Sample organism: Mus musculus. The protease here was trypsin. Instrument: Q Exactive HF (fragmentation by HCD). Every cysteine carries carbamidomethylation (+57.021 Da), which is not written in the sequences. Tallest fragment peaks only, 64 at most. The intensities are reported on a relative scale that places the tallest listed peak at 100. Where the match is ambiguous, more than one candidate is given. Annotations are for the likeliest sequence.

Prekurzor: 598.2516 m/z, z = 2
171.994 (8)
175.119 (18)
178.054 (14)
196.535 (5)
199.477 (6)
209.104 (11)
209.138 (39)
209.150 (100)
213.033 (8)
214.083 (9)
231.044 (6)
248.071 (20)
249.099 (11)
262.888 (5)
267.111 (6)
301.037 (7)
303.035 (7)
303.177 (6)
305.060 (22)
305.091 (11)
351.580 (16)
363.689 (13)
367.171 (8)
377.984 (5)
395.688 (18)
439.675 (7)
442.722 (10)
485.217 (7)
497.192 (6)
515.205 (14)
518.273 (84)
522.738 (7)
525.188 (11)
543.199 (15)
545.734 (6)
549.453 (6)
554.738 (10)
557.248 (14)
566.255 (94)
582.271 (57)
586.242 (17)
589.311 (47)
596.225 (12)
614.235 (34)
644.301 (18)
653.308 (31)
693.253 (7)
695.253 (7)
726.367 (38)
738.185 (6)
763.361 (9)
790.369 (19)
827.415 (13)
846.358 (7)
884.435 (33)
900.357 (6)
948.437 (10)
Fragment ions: 175.119 y1 +R | 485.217 y3 +YM(+15.99) | 582.271 y4 +P | 653.308 y5 +A | 790.369 y6 +H | 395.688 y6^2+ | 948.437 y8 +GT | 554.738 y9^2+ +C | 248.071 b2 +SC | 305.091 b3 +G | 543.199 b5 +TH | 614.235 b6 +A | 518.273 y4-CH4SO | 589.311 y5-CH4SO | 726.367 y6-CH4SO | 363.689 y6-CH4SO^2+ | 827.415 y7-CH4SO | 884.435 y8-CH4SO | 522.738 y9-CH4SO^2+ | 545.734 y9-H2O^2+ | 525.188 b5-H2O | 596.225 b6-H2O | 515.205 a5 | 586.242 a6 | 566.255 precursor-CH4SO^2+ | 367.171 int GTHA
Assignment: SCGTHAPYM(+15.99)R (almost certain)
Modifications: oxidation on M9
Molecular formula: C48H74N16O16S2
Calculated mass: 1194.4910 Da
Precursor error: -2.0 ppm
Source protein: Autotaxin (Enpp2, Q9R1E6)
Residues: 193-202
Organism: Mus musculus
Order not fixed by the main ion series: Y8-M9